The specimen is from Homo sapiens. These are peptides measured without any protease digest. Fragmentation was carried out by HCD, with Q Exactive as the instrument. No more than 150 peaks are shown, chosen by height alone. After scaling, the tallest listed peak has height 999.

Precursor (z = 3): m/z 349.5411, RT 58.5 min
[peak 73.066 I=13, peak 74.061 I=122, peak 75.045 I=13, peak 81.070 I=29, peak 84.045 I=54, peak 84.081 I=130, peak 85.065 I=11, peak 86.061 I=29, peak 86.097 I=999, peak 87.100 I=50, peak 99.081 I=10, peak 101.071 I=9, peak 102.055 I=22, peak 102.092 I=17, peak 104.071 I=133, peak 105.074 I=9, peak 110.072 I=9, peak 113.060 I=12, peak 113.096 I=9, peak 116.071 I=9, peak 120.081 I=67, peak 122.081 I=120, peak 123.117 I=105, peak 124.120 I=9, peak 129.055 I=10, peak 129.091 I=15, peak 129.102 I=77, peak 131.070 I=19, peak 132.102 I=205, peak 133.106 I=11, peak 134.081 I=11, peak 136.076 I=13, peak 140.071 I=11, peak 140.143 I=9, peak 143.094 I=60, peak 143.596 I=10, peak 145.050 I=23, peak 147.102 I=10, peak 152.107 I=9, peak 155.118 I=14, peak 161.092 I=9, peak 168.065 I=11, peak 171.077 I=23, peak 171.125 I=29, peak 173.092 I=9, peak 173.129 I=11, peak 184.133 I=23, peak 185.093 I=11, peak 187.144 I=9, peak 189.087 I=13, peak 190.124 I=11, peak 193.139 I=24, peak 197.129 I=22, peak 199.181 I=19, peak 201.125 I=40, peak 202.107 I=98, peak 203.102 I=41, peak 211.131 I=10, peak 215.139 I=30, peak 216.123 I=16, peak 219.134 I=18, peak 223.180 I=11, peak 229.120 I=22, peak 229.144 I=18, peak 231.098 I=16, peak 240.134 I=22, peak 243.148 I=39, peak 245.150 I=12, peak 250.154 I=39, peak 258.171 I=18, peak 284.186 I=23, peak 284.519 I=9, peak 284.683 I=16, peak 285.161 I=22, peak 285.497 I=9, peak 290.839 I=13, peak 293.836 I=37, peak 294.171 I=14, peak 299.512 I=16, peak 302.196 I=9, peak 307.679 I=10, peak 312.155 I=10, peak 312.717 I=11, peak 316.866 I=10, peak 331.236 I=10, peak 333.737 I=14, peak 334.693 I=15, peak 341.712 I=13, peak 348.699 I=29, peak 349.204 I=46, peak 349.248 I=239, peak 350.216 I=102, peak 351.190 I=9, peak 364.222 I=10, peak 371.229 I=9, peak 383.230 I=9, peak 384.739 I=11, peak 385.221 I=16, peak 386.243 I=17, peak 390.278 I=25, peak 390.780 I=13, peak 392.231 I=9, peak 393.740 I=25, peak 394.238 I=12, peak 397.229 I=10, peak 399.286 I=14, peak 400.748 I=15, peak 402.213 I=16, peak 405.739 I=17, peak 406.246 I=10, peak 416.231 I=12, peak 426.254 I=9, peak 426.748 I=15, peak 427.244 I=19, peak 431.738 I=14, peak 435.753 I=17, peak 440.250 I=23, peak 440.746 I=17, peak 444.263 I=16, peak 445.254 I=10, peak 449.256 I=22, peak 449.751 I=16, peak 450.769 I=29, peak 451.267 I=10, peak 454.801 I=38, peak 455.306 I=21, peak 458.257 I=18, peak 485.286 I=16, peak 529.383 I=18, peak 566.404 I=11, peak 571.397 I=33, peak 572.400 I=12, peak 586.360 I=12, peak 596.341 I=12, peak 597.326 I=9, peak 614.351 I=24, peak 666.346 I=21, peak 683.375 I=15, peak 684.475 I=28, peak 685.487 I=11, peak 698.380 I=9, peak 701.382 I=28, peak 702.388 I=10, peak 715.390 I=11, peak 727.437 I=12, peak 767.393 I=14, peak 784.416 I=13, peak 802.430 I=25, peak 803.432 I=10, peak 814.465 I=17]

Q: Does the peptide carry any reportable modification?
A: No, nothing to report.

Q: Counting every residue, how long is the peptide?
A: 9 residues in total.

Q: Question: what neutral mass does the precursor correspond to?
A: That works out to 1045.601 Da: (m/z − 1.00728) × 3.

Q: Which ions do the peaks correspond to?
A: y1 at 132.102 | y2 at 219.134 | b3 at 386.243 | b5 at 614.351 | b5++ at 307.679 | b6 at 727.437 | b6++ at 364.222 | b8++ at 458.257 | y2-H2O at 201.125 | b2-H2O at 240.134 | b5-H2O at 596.341 | b5-NH3 at 597.326 | b7-H2O++ at 405.739 | b8-H2O++ at 449.256 | b8-NH3++ at 449.751 | a5 at 586.360 | internal-EKI at 371.229 | imm. T at 74.061 | imm. E-H2O at 84.045 | imm. K-NH3 at 84.081 | imm. L/I at 86.097 | imm. E at 102.055 | imm. L/I isotope at 87.100 | y1 isotope at 133.106

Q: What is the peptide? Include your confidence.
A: KEKIDLTSL
Assignment confidence: high, 99%

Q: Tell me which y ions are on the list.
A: y1 and y2.